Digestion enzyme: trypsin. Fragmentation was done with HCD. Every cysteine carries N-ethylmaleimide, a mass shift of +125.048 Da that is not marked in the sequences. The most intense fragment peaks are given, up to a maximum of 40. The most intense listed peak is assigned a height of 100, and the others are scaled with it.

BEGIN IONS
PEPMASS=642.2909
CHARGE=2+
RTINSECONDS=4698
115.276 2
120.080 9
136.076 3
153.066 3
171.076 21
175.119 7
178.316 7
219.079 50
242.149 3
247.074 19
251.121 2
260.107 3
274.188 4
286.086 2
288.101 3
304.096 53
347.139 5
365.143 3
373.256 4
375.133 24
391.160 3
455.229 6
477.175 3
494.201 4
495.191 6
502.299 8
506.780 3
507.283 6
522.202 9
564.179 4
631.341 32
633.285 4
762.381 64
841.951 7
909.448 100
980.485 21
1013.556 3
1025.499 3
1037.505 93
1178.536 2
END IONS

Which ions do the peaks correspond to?
- y1 +R, 175.119
- y2 +V, 274.188
- y3 +V, 373.256
- y4 +E, 502.299
- y5 +E, 631.341
- y6 +M, 762.381
- y7 +F, 909.448
- y7(2+), 455.229
- y8 +A, 980.485
- y9 +G, 1037.505
- b2 +DM, 247.074
- b3 +G, 304.096
- b4 +A, 375.133
- b5 +F, 522.202
- b3-H2O, 286.086
- a2, 219.079
- a4, 347.139
- precursor-H2O(2+), 633.285
- internal MGA, 260.107
- immonium F, 120.080

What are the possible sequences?
DMGAFMEEVVR [99%]